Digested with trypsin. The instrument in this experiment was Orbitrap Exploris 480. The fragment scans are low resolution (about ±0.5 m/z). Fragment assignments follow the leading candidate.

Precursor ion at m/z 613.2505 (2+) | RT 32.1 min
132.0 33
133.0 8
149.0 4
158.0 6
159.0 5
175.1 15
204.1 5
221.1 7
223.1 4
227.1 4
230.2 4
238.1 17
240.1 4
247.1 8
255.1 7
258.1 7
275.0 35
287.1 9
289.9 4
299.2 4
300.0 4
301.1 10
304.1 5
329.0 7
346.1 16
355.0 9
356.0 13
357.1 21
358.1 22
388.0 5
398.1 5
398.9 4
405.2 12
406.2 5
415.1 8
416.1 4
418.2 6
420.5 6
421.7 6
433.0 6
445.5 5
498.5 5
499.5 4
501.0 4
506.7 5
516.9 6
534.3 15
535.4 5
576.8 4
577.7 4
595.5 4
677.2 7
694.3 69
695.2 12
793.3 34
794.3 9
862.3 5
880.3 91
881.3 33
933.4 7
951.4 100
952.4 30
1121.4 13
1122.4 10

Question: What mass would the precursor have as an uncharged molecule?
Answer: From (m/z − 1.00728) × 2 we get 1224.486 Da.

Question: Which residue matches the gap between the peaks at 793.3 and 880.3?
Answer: The gap is 87.0, which matches serine (S), residue mass 87.0.

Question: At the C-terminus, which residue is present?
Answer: R, arginine.

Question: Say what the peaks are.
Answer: 175.1 y1 | 304.1 y2 | 405.2 y3 | 534.3 y4 | 694.3 y5 | 793.3 y6 | 880.3 y7 | 951.4 y8 | 275.0 b2 | 346.1 b3 | 433.0 b4 | 158.0 y1-NH3 | 287.1 y2-NH3 | 677.2 y5-NH3 | 862.3 y7-H2O | 933.4 y8-H2O | 258.1 b2-NH3 | 329.0 b3-NH3 | 415.1 b4-H2O | 247.1 a2 | 406.2 y3 isotope | 535.4 y4 isotope | 695.2 y5 isotope | 794.3 y6 isotope | 881.3 y7 isotope | 952.4 y8 isotope

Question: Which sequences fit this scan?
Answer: NC(cam)ASVC(cam)ETER
Probability correct: 99%
Competing matches: nothing close